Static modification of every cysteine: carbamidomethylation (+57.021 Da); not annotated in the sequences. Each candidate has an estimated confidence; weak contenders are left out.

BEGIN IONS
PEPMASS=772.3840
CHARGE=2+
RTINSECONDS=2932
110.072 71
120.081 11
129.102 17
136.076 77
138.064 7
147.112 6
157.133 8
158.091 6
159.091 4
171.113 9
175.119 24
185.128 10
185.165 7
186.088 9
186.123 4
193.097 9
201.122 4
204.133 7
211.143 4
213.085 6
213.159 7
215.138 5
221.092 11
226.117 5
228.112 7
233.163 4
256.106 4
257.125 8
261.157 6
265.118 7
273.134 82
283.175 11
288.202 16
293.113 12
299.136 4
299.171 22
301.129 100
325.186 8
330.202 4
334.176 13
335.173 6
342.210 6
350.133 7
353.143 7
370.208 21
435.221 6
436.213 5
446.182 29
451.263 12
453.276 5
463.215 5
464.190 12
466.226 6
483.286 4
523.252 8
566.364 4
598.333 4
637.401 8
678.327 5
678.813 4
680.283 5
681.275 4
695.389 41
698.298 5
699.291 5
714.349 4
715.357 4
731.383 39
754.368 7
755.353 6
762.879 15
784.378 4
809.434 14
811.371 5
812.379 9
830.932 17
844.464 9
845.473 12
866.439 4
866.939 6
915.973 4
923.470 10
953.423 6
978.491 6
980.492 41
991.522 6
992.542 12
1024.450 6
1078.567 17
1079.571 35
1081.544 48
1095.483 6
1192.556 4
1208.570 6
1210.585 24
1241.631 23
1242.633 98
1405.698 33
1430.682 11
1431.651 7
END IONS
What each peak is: 175.119: y1 +R | 288.202: y2 +L | 451.263: y3 +Y | 598.333: y4 +F | 695.389: y5 +P | 809.434: y6 +N | 923.470: y7 +N | 980.492: y8 +G | 1081.544: y9 +T | 1210.585: y10 +E | 1430.682: y12 +GY | 171.113: b2 +IG | 334.176: b3 +Y | 463.215: b4 +E | 158.091: y1-NH3 | 1192.556: y10-H2O | 678.327: y11-H2O^2+ | 678.813: y11-NH3^2+ | 435.221: a4 | 350.133: GYE internal | 120.081: imm F | 136.076: imm Y
Likeliest peptide: IGYETGNNPFYLR (confidence 99%)
Modifications: none; Formula: C71H102N18O21; Theoretical neutral mass: 1542.7467 Da; Explained intensity: 28%; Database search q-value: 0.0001; Source protein: Large ribosomal subunit protein uL15m (PSYICH_LOCUS8606, A0A9P0D053); Precursor neutral mass: 1542.753 Da; Order not shown by the fragments: none

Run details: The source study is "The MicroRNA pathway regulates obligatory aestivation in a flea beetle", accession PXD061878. The sample was sourced from Psylliodes chrysocephalus. Whole bodies of four females pooled, urea/thiourea extraction, chloroform/methanol precipitation, trypsin digestion in RapiGest, C18 StageTip cleanup; nano-LC reversed phase on Q Exactive HF, data-dependent top-10 HCD, label-free quantification in MaxQuant. The sample: material: whole body, adult females (pool of 4). The proteins underwent trypsin digestion. The fragments were produced by HCD.